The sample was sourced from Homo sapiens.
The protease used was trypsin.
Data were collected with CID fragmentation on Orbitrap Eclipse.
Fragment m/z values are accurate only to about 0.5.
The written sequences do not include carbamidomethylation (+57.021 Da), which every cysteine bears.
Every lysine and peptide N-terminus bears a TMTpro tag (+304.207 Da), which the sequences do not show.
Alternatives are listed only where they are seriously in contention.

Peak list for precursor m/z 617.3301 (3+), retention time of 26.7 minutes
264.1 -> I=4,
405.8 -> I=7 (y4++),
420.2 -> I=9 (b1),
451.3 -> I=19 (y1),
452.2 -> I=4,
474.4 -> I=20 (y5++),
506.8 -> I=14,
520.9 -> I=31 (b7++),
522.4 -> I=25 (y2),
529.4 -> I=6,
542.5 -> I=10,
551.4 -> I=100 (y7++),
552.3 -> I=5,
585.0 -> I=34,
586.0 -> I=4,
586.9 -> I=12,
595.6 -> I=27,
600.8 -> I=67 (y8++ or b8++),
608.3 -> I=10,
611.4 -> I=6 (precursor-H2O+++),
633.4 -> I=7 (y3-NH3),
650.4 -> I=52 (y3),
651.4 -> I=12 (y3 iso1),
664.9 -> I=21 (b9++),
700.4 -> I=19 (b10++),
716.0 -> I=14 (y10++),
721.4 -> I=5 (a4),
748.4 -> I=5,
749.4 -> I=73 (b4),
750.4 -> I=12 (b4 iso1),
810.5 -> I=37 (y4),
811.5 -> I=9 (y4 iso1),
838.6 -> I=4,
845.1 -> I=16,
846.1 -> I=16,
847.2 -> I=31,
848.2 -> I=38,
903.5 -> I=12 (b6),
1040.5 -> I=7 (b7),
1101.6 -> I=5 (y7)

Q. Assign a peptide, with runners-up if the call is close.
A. DTEVPGHCQAK - 99%

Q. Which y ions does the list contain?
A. y1, y2, y3, y4, y5, y7 and y10.

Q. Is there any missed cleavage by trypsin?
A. None were missed.